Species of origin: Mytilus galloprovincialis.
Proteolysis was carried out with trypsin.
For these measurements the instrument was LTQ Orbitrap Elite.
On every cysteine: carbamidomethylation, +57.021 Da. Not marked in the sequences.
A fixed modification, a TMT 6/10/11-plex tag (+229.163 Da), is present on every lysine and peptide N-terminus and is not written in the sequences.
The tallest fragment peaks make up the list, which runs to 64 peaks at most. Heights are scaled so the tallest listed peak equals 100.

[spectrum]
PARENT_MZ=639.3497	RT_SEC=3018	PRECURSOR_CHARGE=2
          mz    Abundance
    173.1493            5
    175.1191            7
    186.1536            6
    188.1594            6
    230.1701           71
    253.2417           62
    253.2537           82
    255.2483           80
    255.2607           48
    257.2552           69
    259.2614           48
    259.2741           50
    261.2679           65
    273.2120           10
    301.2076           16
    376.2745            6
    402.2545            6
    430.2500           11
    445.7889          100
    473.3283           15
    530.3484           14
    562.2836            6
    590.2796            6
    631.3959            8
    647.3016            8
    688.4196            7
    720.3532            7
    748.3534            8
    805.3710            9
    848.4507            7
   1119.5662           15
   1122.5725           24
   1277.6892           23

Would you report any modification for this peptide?
No.

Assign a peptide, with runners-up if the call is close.
AECGTGPK
Estimated confidence: almost certain

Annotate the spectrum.
230.1701 (cleaved tag); 1277.6892 (prec); 301.2076 (b1); 473.3283 (y2); 530.3484 (y3); 430.2500 (b2); 273.2120 (a1); 805.3710 (b6); 748.3534 (b5); 647.3016 (b4); 631.3959 (y4); 720.3532 (a5); 688.4196 (y5); 848.4507 (y6); 590.2796 (b3); 562.2836 (a3); 376.2745 (y1); 402.2545 (a2)